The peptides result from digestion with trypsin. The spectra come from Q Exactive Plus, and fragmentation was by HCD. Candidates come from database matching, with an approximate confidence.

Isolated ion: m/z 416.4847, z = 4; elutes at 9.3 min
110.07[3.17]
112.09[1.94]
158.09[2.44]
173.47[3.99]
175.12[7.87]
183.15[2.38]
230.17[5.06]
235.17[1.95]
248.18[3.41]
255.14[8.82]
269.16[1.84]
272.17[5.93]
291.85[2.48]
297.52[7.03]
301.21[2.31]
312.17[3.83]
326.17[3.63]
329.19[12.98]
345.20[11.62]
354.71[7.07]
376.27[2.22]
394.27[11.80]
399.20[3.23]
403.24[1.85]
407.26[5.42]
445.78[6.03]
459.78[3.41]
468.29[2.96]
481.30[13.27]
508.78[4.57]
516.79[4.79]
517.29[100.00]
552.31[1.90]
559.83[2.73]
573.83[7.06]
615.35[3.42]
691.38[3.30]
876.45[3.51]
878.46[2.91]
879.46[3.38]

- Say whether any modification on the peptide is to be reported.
  Affirmative: a TMT 6/10/11-plex tag on the N-terminus.

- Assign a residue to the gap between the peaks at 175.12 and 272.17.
  A difference of 97.05 is observed; it matches proline (P), residue mass 97.05.

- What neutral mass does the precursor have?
  By the relation M = (m/z − 1.00728) × 4, M is 1661.910 Da.

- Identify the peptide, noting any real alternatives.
  [TMT6plex]-ANHRPIDLTSGPR
Conf.: confident

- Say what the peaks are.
  imm H = 110.07, imm R-NH3 = 112.09, y1-NH3 = 158.09, y1 = 175.12, whole tag = 230.17, y2-NH3 = 255.14, b5+++ = 269.16, y2 = 272.17, b1 = 301.21, y3-NH3 = 312.17, int PID = 326.17, y3 = 329.19, b7+++ = 345.20, b4++ = 354.71, y4-NH3 = 399.20, b5++ = 403.24, b6++ = 459.78, b7-NH3++ = 508.78, b7++ = 517.29, b3 = 552.31, b8++ = 573.83, b9-H2O++ = 615.35, b4-NH3 = 691.38